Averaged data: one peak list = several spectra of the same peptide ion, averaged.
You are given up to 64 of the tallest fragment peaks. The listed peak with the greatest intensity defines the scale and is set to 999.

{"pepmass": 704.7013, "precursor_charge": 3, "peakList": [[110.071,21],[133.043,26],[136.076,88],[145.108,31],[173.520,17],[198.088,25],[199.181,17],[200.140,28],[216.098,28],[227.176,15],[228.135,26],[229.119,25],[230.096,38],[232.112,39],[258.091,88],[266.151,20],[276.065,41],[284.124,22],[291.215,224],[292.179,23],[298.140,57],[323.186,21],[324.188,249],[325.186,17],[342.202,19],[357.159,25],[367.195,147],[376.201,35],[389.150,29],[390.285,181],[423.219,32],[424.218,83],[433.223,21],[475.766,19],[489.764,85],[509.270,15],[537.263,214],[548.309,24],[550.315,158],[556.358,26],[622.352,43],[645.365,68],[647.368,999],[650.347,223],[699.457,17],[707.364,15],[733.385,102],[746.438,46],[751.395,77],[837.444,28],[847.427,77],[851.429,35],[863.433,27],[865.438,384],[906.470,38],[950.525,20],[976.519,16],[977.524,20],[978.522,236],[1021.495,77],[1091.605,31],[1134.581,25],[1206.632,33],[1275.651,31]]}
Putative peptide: [iTRAQ4plex]-FMNITNILDC[Carbamidomethyl]VPC[Carbamidomethyl]VK[iTRAQ4plex], 99%
Modified residues: an iTRAQ 4-plex tag on the N-terminus, carbamidomethylation on C10, carbamidomethylation on C13 and an iTRAQ 4-plex tag on K15
Elemental formula: C87[13C]6H154N22[15N]2O25S3
Matched intensity: 80%
Bonds covered: 14 of 14
Peak identities:
  647.368 y4
  865.438 b6
  324.188 y4++
  978.522 b7
  291.215 y1
  650.347 b4
  537.263 b3
  390.285 y2
  550.315 y3
  733.385 b5-H2O
  258.091 int PC[Carbamidomethyl]
  751.395 b5
  847.427 b6-H2O
  1021.495 y7
  746.438 y5
  622.352 a4
  276.065 int DC[Carbamidomethyl]
  230.096 int PC[Carbamidomethyl]-CO
  906.470 y6
  1206.632 b9
  423.219 b2
  1091.605 b8
  145.108 whole tag
  389.150 int LDC[Carbamidomethyl]
  200.140 int NI-CO
  837.444 a6
  216.098 int TN
  228.135 int NI
  133.043 Imm-C(cam)
  357.159 int C[Carbamidomethyl]VP
  229.119 int LD
  198.088 int TN-H2O
  1134.581 y8
  292.179 b1
  950.525 a7
  342.202 int ILD
  199.181 int IL-CO
  227.176 int IL
  509.270 a3

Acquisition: The sample was prepared from Plasmodium falciparum. The peptide ions were fragmented by HCD.